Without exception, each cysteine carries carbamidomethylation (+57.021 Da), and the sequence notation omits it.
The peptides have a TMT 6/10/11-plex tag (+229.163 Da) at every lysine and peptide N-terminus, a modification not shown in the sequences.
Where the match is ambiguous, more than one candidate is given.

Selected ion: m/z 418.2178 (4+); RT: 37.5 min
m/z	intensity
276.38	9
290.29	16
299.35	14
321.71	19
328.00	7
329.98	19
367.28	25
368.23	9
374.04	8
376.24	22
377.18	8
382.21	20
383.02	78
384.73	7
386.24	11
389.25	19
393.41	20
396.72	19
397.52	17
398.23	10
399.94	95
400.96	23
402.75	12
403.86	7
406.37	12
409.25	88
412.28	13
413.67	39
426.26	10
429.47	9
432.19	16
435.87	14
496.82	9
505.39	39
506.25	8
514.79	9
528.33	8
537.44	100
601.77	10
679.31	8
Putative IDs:
1. HTEGGTSEHEK: 0.99
Modified residues: only the fixed ones
Molecular formula: C64[13C]8H114N18[15N]2O25
Monoisotopic mass: 1668.8473 Da
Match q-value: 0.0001
Observed mass: 1668.842 Da
Order not fixed by the main ion series: G5-E8
Labelled peaks: 299.35 -> b3++, 328.00 -> b4++, 367.28 -> b1+, 368.23 -> b1+ M+1, 376.24 -> y1+, 377.18 -> y1+ M+1, 413.67 -> precursor-H2O++++, 505.39 -> y2+, 506.25 -> y2+ M+1, 514.79 -> b8++, 528.33 -> y8-H2O++, 537.44 -> y8++, 601.77 -> y9++

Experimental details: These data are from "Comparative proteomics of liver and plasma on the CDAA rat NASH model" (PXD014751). Organism(s): Rattus norvegicus. Sample details: strain: Han Wistar (RjHan:WI); time: 12 weeks on diet; diet: CDAA and CSAA animals mixed in one TMT plex. Proteins were subjected to digestion with trypsin. Fragmentation: CID; instrument: Orbitrap Fusion Lumos. Fragment m/z values are accurate only to about 0.5.